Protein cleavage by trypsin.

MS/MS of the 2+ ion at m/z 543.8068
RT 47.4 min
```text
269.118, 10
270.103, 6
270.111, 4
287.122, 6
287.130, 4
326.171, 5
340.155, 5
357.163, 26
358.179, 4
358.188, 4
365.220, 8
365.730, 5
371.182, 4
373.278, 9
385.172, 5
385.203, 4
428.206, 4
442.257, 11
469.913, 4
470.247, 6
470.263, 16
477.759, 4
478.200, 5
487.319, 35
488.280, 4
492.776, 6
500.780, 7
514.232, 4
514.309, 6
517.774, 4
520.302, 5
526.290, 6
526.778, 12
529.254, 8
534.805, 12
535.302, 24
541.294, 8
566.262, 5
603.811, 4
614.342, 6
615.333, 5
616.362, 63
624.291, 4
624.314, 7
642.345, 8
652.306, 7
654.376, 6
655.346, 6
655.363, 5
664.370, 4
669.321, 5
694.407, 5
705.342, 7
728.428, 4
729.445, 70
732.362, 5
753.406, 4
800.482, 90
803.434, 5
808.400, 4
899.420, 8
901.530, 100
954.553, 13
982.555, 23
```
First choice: NATALENLLK
Match confidence: 0.99
PTMs: none
Mass error: -8.3 ppm
Bond coverage: 6 of 9
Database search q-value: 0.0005
Peptide ends: one end was not made by the enzyme
Peak assignments: 901.530 = y8, 800.482 = y7, 729.445 = y6, 616.362 = y5, 487.319 = y4, 954.553 = y9-H2O, 534.805 = precursor-H2O²⁺, 373.278 = y3, 287.130 = b3